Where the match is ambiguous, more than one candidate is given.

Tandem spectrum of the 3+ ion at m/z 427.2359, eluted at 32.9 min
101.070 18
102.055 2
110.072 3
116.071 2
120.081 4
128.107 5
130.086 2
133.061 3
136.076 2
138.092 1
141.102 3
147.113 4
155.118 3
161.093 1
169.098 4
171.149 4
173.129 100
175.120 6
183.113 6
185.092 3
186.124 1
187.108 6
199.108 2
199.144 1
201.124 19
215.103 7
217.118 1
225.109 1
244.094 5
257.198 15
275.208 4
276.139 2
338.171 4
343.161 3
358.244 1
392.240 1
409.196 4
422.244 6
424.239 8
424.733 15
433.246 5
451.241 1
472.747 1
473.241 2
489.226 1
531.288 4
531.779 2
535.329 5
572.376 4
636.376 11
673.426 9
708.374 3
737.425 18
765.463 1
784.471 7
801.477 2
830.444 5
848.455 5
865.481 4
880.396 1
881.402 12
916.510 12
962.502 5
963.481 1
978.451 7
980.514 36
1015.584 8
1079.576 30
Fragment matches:
ion	m/z
y1+	147.113
y2+	275.208
y3+	422.244
y4+	535.329
y5+	636.376
y6+	737.425
y7+	865.481
y7++	433.246
y8+	980.514
y9+	1079.576
b2+	201.124
y1-NH3+	130.086
y2-H2O+	257.198
y3-CH4SO+	358.244
y5-CH4SO+	572.376
y6-CH4SO+	673.426
y7-NH3+	848.455
y7-H2O++	424.239
y7-NH3++	424.733
y8-CH4SO+	916.510
y8-H2O+	962.502
y8-NH3+	963.481
y9-CH4SO+	1015.584
y9-H2O++	531.288
y9-NH3++	531.779
b2-H2O+	183.113
a2+	173.129
internal VV-CO	171.149
internal VD-CO	187.108
internal VV	199.144
internal VD	215.103
internal DQ	244.094
internal M[+15.9949]K	276.139
internal VDQ	343.161
imm Q	101.070
Possible peptides:
  TVVDQTTLM[+15.9949]KK, 99%
Mass error: +0.4 ppm | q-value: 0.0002 | Protein's organism: Homo sapiens | Neutral mass: 1278.686 Da | Stretches of unproven order: T1-V2

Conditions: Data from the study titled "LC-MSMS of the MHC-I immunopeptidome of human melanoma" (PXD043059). The specimen is from Homo sapiens. Experimental condition: extract: MHC class I immunoprecipitated peptides. Prep note: protease digestion skipped. What were the spectra measured on? orbitrap.